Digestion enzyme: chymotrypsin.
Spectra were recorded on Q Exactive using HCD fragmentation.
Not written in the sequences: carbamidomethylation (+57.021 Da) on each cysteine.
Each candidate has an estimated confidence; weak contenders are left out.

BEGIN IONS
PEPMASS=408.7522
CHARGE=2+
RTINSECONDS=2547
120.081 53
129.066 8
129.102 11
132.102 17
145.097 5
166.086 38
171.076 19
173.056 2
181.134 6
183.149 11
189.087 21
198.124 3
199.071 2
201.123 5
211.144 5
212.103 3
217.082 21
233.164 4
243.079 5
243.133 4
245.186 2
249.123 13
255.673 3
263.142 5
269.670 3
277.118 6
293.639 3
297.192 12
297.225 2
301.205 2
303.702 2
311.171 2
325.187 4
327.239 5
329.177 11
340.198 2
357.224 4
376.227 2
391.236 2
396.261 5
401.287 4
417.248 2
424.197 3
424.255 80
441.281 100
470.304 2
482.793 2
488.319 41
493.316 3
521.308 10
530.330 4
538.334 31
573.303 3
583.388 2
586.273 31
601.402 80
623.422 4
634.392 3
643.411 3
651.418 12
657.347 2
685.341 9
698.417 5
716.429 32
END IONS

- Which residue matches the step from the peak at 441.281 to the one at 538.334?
  For a gap of 97.053, the match is proline (P), with residue mass 97.053.

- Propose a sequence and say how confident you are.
  KVVNPLF (90%)

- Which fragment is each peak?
  120.081 → immonium F
166.086 → y(1)
211.144 → b(2)-NH3
212.103 → internal-NP
269.670 → b(5)++
311.171 → internal-VNP
325.187 → internal-NPL
327.239 → b(3)
376.227 → y(3)
424.255 → b(4)-NH3
441.281 → b(4)
521.308 → b(5)-NH3
538.334 → b(5)
623.422 → a(6)
634.392 → b(6)-NH3
651.418 → b(6)

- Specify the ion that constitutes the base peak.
  The annotation at m/z 441.281 is b(4), which stands for the first 4 residues (KVVN), charge 1+.

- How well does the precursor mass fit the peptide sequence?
  The error is -0.8 ppm, given a calculated m/z of 408.7525.

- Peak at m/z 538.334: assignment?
  The peak at m/z 538.334 belongs to b(5), i.e. the first 5 residues (KVVNP), charge 1+.